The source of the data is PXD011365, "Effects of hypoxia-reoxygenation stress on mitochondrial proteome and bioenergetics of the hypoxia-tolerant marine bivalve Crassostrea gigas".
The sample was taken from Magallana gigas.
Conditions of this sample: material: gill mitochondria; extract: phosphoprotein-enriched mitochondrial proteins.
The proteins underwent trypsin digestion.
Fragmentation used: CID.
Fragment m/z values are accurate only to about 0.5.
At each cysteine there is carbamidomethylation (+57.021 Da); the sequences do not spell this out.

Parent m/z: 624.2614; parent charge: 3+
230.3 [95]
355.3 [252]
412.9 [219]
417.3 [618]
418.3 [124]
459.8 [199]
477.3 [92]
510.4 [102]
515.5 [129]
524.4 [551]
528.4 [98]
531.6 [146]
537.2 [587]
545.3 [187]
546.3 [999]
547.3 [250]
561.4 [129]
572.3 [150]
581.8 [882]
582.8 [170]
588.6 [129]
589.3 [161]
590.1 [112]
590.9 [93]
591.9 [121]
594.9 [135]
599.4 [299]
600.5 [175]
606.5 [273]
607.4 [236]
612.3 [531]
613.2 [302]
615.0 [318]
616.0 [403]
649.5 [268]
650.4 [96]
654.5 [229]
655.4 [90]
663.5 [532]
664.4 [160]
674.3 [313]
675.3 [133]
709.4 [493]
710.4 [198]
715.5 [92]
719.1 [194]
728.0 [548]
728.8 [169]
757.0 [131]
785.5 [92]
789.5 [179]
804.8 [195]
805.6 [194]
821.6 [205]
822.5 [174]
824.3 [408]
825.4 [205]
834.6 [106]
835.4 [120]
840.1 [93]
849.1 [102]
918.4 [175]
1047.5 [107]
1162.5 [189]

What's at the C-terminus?
Arginine, written R.

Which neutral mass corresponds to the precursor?
That works out to 1869.762 Da: (m/z − 1.00728) × 3.

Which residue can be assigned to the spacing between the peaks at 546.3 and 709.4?
The gap equals 163.1 and corresponds to tyrosine (Y), which has a residue mass of 163.1.

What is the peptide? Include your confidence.
TKEWEDEEDYENQR (firm, 99%)

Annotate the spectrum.
  355.3 y5^2
  412.9 y6^2
  417.3 y3
  418.3 y3+i
  459.8 b7^2
  477.3 y7^2
  524.4 b8^2
  545.3 b4
  546.3 y4
  547.3 y4+i
  581.8 b9^2
  599.4 y9^2
  663.5 b10^2 or y10^2
  674.3 b5
  675.3 b5+i
  709.4 y5
  710.4 y5+i
  728.0 b11^2
  757.0 y11^2
  821.6 y12^2
  824.3 y6
  825.4 y6+i
  849.1 b13^2
  918.4 b7
  1047.5 b8
  1162.5 b9

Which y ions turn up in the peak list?
y3, y4, y5, y6, y7, y9, y11 and y12.

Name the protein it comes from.
protein-tyrosine-phosphatase (CGI_10025668, K1RCK0), residues 344 to 357; it is shared, with other genes numbering 2.